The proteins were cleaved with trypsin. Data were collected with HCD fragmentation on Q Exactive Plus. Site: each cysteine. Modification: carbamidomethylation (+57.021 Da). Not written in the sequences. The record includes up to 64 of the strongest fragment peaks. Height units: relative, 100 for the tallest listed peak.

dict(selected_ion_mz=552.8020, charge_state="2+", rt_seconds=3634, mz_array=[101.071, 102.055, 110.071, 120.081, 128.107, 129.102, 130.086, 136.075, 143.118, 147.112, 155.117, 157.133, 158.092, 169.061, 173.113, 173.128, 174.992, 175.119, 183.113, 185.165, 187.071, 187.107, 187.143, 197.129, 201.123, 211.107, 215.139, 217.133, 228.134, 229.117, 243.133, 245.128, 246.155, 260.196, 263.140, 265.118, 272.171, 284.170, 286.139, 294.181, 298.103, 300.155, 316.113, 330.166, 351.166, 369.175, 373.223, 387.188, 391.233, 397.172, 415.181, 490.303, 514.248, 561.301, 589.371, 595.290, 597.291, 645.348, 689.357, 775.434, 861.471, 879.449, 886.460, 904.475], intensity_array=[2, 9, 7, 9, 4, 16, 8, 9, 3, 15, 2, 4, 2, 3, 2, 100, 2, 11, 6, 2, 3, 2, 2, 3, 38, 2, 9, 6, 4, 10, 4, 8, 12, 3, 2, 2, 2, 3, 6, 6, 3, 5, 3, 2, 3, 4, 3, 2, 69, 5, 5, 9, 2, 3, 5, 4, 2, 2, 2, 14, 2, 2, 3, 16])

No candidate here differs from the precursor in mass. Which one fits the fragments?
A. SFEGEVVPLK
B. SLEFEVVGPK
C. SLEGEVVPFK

Option C.

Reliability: confident
Ion assignments: y1 at 147.112, y2 at 294.181, y3 at 391.233, y4 at 490.303, y5 at 589.371, y7 at 775.434, y8 at 904.475, b2 at 201.123, b3 at 330.166, b4 at 387.188, y1-18 at 129.102, y1-17 at 130.086, y3-18 at 373.223, y8-18 at 886.460, b2-18 at 183.113, b4-18 at 369.175, b6-18 at 597.291, a2 at 173.128, int. EG-18 at 169.061, int. EG at 187.071, int. VP at 197.129, int. EV-18 at 211.107, int. LE-28 at 215.139, int. PF-28 at 217.133, int. EV at 229.117, int. LE at 243.133, int. PF at 245.128, int. GEV at 286.139, int. EGE-18 at 298.103, int. LEG at 300.155, int. EGE at 316.113, int. EGEV at 415.181, imm. E at 102.055, imm. F at 120.081